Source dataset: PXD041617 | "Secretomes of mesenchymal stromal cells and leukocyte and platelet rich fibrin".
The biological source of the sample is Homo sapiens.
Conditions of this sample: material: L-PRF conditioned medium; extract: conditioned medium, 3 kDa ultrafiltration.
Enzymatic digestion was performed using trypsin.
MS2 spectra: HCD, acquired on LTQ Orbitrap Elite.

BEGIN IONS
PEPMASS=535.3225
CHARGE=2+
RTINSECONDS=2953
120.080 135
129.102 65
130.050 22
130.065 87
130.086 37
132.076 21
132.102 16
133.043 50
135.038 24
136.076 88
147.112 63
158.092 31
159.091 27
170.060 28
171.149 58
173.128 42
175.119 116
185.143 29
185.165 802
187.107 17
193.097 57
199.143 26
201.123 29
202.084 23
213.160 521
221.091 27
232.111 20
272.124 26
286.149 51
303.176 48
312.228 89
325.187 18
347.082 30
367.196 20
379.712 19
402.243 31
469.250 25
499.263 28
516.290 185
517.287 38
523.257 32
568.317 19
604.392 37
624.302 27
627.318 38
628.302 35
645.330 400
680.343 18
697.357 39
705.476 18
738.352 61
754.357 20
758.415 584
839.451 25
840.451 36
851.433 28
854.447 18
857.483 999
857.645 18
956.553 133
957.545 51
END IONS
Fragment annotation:
| m/z | ion |
|---|---|
| 175.119 | y1 |
| 303.176 | y2 |
| 402.243 | y3 |
| 516.290 | y4 |
| 645.330 | y5 |
| 758.415 | y6 |
| 379.712 | y6++ |
| 857.483 | y7 |
| 956.553 | y8 |
| 213.160 | b2 |
| 312.228 | b3 |
| 158.092 | y1-NH3 |
| 286.149 | y2-NH3 |
| 499.263 | y4-NH3 |
| 627.318 | y5-H2O |
| 628.302 | y5-NH3 |
| 840.451 | y7-NH3 |
| 185.165 | a2 |
| 171.149 | internal-VV-CO |
| 199.143 | internal-VV |
Interpretation: IVVLENVQR [0.99]
Modifications: none
Formula: C47H84N14O14
Calculated monoisotopic mass: 1068.6291 Da
Backbone bonds with an ion: 8 of 8
Specificity: one end was not made by the enzyme